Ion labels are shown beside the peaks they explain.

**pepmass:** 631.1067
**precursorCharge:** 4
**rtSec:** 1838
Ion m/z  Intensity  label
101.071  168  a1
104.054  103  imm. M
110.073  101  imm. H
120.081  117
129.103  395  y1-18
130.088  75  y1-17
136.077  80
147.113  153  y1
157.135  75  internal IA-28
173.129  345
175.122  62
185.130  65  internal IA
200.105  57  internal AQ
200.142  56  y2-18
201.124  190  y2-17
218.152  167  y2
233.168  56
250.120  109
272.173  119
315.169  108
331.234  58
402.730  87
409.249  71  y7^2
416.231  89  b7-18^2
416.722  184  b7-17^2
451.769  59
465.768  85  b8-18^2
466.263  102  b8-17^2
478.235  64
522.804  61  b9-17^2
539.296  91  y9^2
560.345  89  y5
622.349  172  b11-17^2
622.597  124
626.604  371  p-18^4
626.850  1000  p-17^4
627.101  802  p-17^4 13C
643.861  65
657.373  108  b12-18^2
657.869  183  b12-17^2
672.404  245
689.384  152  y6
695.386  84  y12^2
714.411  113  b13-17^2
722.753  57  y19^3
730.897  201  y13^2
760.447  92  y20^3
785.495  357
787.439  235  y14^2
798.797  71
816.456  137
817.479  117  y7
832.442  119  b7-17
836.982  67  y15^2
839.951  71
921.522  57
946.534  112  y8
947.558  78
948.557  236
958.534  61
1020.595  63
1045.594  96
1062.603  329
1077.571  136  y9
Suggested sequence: QNLDKLHVIAQALMEKETLQAK
ID confidence: 99%
Could also be: none
PTMs: none
Intensity explained: 67%
Bond coverage: 13 of 21
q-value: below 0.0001
From protein: ATP-dependent zinc metalloprotease FtsH (ftsH, A0A8S0W6J9)
Measured neutral mass: 2520.398 Da
Order not shown by the fragments: Q1-N2, D4-H7, Q11-L13, T18-Q20

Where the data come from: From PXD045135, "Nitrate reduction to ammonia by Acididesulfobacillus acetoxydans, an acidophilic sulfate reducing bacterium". The sample was prepared from Acididesulfobacillus acetoxydans. Sample details: strain: DSM 29876; material: cells; medium: anoxic basal medium with glycerol and yeast extract; time: mid-exponential phase; treatment: nitrate as electron acceptor (20 mM nitrate). Digestion of the proteins employed trypsin. Instrument and fragmentation method: Orbitrap Exploris 480, HCD.